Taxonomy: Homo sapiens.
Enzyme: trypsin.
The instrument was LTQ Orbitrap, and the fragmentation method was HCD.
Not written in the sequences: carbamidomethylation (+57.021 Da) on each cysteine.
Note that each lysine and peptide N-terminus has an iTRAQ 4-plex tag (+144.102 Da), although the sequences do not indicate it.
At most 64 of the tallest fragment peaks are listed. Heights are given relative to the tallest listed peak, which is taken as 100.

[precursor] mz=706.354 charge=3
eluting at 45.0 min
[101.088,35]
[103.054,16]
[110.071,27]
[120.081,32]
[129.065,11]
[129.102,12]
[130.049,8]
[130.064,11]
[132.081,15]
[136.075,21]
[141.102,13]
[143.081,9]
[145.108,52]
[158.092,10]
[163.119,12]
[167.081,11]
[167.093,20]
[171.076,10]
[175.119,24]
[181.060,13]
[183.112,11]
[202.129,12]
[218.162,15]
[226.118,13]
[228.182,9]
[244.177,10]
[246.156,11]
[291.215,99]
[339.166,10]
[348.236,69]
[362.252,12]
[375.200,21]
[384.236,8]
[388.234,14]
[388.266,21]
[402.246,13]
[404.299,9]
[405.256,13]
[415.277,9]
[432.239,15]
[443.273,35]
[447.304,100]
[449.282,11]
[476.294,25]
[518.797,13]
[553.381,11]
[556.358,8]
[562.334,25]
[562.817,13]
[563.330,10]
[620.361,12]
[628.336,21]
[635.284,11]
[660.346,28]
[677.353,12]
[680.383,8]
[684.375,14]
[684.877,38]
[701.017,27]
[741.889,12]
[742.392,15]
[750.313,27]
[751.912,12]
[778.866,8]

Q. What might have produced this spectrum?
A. TEMEDLMSSKDDVGK, 99%

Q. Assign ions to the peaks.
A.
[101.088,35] n/a
[103.054,16] n/a
[110.071,27] n/a
[120.081,32] n/a
[129.065,11] n/a
[129.102,12] n/a
[130.049,8] n/a
[130.064,11] n/a
[132.081,15] n/a
[136.075,21] n/a
[141.102,13] n/a
[143.081,9] n/a
[145.108,52] cleaved tag
[158.092,10] n/a
[163.119,12] n/a
[167.081,11] n/a
[167.093,20] n/a
[171.076,10] n/a
[175.119,24] n/a
[181.060,13] n/a
[183.112,11] n/a
[202.129,12] n/a
[218.162,15] a1
[226.118,13] n/a
[228.182,9] n/a
[244.177,10] n/a
[246.156,11] b1
[291.215,99] y1
[339.166,10] n/a
[348.236,69] y2
[362.252,12] n/a
[375.200,21] b2
[384.236,8] n/a
[388.234,14] n/a
[388.266,21] n/a
[402.246,13] n/a
[404.299,9] n/a
[405.256,13] n/a
[415.277,9] n/a
[432.239,15] n/a
[443.273,35] n/a
[447.304,100] y3
[449.282,11] n/a
[476.294,25] n/a
[518.797,13] y7++
[553.381,11] n/a
[556.358,8] n/a
[562.334,25] y4
[562.817,13] n/a
[563.330,10] n/a
[620.361,12] n/a
[628.336,21] n/a
[635.284,11] b4
[660.346,28] n/a
[677.353,12] y5
[680.383,8] n/a
[684.375,14] y10++
[684.877,38] n/a
[701.017,27] n/a
[741.889,12] y11++
[742.392,15] y11++ iso1
[750.313,27] b5
[751.912,12] n/a
[778.866,8] n/a

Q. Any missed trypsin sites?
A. The number of missed sites is 1: after K10.

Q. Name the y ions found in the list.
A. y1, y2, y3, y4, y5, y7, y10 and y11.

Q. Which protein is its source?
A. Myosin-9 (MYH9, P35579), residues 1504 to 1518.